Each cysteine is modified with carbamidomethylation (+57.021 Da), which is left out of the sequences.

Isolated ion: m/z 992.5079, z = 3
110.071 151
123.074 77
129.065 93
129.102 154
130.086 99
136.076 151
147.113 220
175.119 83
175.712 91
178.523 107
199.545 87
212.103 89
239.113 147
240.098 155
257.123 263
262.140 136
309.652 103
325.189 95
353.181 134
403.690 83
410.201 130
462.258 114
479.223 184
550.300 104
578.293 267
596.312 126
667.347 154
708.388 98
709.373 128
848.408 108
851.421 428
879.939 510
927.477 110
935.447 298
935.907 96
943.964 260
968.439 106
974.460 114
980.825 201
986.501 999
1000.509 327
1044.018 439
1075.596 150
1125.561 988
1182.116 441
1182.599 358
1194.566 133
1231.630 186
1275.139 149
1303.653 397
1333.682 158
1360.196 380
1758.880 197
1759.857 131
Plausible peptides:
1. QQLGSVIYSIQGPGVDEEPRNVFSIDK (99%)
Chemical formula: C131H207N35O44 | Theoretical neutral mass: 2974.5036 Da | Precursor error: -0.6 ppm | Intensity explained: 74% | Backbone bonds with an ion: 17 of 26 | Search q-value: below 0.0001 | Protein match: Cadherin-15 (Cdh15, P33146) | Residues: 72-98 | Taxon: Mus musculus | Measured neutral mass: 2974.502 Da | Stretches of unproven order: P13-D16, P19-N21, V22-F23, S24-I25
Identified fragments: y1 147.113; y2 262.140; y4 462.258; y6 708.388; y9 1075.596; y11 1333.682; y11++ 667.347; y15++ 851.421; y16 1758.880; y16++ 879.939; y17++ 943.964; y18++ 1000.509; y19++ 1044.018; y20++ 1125.561; y21++ 1182.116; y22++ 1231.630; y23++ 1275.139; y24++ 1303.653; y25++ 1360.196; b2 257.123; y1-H2O 129.102; y1-NH3 130.086; y17-NH3++ 935.447; b2-H2O 239.113; b2-NH3 240.098; b3-NH3 353.181; b4-NH3 410.201; b6-NH3 596.312; precursor-H2O+++ 986.501; int GPG 212.103; imm. Y 136.076

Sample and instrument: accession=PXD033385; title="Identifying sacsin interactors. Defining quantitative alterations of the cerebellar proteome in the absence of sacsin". The study covers Homo sapiens and Mus musculus. Conditions of this sample: strain: C57BL/6; material: cerebellum; genotype: Sacs knockout; extract: whole tissue lysate (8 M urea); method: Orbitrap Exploris 480. The proteins had been digested by trypsin. Fragmentation by HCD.